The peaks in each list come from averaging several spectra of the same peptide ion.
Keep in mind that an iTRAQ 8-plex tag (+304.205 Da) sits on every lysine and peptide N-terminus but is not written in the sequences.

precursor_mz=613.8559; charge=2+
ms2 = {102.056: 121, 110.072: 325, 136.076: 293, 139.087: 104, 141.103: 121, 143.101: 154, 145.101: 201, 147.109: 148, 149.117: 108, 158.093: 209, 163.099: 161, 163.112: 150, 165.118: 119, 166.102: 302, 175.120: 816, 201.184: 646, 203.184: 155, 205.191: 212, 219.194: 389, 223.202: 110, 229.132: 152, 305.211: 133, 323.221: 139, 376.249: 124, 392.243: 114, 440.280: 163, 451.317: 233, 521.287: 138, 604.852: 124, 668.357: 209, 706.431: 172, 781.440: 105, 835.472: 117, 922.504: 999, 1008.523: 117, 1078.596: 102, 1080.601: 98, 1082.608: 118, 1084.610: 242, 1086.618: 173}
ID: SEFITVAR (confidence 99%)
Mods: only the fixed ones | Chemical formula: C48[13C]7H91N14[15N]O16 | Theoretical neutral mass: 1225.6973 Da | Matched intensity: 28% | Taxon: Escherichia coli
Peak labels: 102.056 (immonium E), 158.093 (y1-NH3), 175.120 (y1), 229.132 (y2-NH3), 305.211 (cleaved tag), 392.243 (b1), 521.287 (b2), 604.852 (precursor-H2O++), 668.357 (b3), 706.431 (y6), 781.440 (b4), 835.472 (y7)

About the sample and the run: Organism of origin: Escherichia coli. Fragmented by HCD.